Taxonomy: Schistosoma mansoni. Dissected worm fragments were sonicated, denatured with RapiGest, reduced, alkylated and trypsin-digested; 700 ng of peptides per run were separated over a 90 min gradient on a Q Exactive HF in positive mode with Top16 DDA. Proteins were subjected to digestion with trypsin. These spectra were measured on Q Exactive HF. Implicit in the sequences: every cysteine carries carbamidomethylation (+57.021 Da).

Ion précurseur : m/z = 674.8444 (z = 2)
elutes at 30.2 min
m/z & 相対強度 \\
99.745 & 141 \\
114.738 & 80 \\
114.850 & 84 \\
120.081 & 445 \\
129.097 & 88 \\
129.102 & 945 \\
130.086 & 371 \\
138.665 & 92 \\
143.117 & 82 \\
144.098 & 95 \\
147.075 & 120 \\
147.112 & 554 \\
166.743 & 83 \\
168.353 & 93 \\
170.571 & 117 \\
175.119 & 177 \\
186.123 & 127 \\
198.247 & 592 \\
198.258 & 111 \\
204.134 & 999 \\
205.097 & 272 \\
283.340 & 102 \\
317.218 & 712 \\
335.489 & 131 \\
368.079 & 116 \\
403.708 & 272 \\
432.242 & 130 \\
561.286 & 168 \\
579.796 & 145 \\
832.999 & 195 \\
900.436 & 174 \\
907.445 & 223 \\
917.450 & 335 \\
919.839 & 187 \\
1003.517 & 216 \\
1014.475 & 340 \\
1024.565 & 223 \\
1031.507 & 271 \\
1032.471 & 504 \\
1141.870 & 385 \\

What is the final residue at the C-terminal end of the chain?
Lysine [K].

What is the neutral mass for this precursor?
1347.674 Da, obtained as 2 × (m/z − 1.00728).

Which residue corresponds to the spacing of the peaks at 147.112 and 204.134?
The gap amounts to 57.022; the matching residue is glycine (G) at residue mass 57.021.

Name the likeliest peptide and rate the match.
FGINNNKEDIGK, probability 0.99

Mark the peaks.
{"147.112": "y1", "204.134": "y2", "317.218": "y3", "432.242": "y4", "561.286": "y5", "1031.507": "y9", "205.097": "b2", "917.450": "b8", "1032.471": "b9", "129.102": "y1-H2O", "130.086": "y1-NH3", "186.123": "y2-H2O", "120.081": "immonium F"}

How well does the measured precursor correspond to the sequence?
Theory gives m/z 674.8464; the error is then -3.0 ppm.

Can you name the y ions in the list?
y1, y2, y3, y4, y5 and y9.

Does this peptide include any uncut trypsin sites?
n = 1; after K7.